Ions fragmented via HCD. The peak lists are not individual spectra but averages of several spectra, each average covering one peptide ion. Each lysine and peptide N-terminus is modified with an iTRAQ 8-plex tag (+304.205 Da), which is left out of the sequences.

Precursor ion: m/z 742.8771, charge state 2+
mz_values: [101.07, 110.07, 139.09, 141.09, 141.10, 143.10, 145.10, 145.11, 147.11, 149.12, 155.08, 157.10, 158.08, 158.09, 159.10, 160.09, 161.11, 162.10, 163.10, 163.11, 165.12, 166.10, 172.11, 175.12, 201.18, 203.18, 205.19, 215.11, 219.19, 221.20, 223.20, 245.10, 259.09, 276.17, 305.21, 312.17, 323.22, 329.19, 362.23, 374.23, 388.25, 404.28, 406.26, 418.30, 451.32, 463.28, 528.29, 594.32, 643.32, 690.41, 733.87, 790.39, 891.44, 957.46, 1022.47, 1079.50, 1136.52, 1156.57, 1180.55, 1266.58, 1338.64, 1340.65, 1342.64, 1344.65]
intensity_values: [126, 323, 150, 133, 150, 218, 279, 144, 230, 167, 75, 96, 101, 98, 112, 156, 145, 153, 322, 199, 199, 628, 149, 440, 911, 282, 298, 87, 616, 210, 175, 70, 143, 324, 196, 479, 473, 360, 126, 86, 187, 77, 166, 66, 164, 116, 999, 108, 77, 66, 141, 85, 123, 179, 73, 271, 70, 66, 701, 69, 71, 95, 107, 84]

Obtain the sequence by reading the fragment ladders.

Precursor m/z = 742.8771, charge = 2+, neutral mass = 1483.740 Da.

y ladder, read from the C-terminal end, beginning with water plus a proton (19.018):
y1 175.12: +156.10 = R
y3 329.19: +154.07 = a gap consistent with G + P
y5 528.29: +199.10 = a gap consistent with A + Q
y6 643.32: +115.03 = D
y7 790.39: +147.07 = F
y8 891.44: +101.05 = T
y9 1022.47: +131.03 = M
y10 1079.50: +57.03 = G
Last y -> MH+ (whole peptide): 405.25 = T with the terminal +304.21

Take a proton (1.007) as the start and read the b series from the N-terminus:
b1 406.26: +405.25 = T with the terminal +304.21
b2 463.28: +57.02 = G
b3 594.32: +131.04 = M
b? 957.46: +363.14 = residues not identified by this step
b? 1156.57: +199.11 = a gap consistent with A + Q
Between the last b ion and the whole peptide (MH+ - H2O): 310.17 = residues not identified by this step

Result: TGMTFD<199.11><154.07>R, incomplete where a mass is shown.

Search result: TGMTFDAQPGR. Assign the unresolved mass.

AQ weighs 199.096, for the gap of 199.11.
PG weighs 154.074, for the gap of 154.07.
The whole peptide comes to 1483.740 Da, against 1483.740 measured.

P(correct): 99%
Peak annotations:
528.29,y5
312.17,y3-17
175.12,y1
329.19,y3
1079.50,y10
305.21,cleaved tag
957.46,b6
406.26,b1
733.87,p-18^2
101.07,imm(Q)
891.44,y8
463.28,b2
594.32,b3
158.09,y1-17
215.11,y2-17
790.39,y7
643.32,y6
1022.47,y9
1156.57,b8